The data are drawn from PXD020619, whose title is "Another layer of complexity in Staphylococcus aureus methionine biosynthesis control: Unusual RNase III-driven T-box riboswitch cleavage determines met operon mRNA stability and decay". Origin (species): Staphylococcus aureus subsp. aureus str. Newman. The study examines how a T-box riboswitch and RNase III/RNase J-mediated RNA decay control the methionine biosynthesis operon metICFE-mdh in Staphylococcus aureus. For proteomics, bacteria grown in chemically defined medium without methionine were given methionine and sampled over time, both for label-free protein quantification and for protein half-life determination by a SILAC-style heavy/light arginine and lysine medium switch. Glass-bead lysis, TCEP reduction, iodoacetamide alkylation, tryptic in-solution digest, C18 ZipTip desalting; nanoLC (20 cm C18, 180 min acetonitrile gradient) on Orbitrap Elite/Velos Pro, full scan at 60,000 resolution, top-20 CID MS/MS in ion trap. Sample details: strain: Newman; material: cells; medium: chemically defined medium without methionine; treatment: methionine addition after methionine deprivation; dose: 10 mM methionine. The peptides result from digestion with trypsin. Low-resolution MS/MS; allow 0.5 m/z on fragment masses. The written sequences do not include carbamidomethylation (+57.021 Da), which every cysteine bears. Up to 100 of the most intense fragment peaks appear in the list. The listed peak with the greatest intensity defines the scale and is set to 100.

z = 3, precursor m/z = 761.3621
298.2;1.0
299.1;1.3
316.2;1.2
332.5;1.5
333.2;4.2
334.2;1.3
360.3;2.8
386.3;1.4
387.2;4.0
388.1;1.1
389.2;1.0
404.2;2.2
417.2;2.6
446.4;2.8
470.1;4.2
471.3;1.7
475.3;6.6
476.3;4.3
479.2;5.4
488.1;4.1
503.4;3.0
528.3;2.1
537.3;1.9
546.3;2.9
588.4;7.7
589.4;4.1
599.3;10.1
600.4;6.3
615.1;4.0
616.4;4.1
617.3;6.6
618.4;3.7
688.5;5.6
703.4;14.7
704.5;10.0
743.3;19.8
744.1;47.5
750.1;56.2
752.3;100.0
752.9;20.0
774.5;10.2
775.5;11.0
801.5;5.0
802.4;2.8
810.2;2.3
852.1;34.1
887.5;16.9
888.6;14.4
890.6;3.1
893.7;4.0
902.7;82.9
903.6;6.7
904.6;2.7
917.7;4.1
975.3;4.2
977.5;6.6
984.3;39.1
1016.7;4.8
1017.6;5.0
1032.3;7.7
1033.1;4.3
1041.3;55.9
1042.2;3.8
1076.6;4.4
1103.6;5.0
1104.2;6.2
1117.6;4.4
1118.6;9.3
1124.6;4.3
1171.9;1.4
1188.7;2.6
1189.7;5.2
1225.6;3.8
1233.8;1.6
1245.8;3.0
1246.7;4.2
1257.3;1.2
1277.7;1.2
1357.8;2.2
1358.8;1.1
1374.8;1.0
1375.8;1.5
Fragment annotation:
b_3+: 316.2
b_4+: 479.2
b_6+: 743.3
b_12-H2O++: 744.1
b_12++: 752.9
y_13++: 852.1
y_14++: 902.7
y_15++: 984.3
y_16++: 1041.3
ID: SNNYTYNEQYINKLENFK
Estimated confidence: fairly high, 90%
Formula: C102H148N26O34 | Theoretical neutral mass: 2281.0651 Da | Precursor mass error: -0.3 ppm | Share of listed intensity explained: 39% | Bond coverage: 6 of 17 | Species: Staphylococcus aureus | Measured neutral mass: 2281.064 Da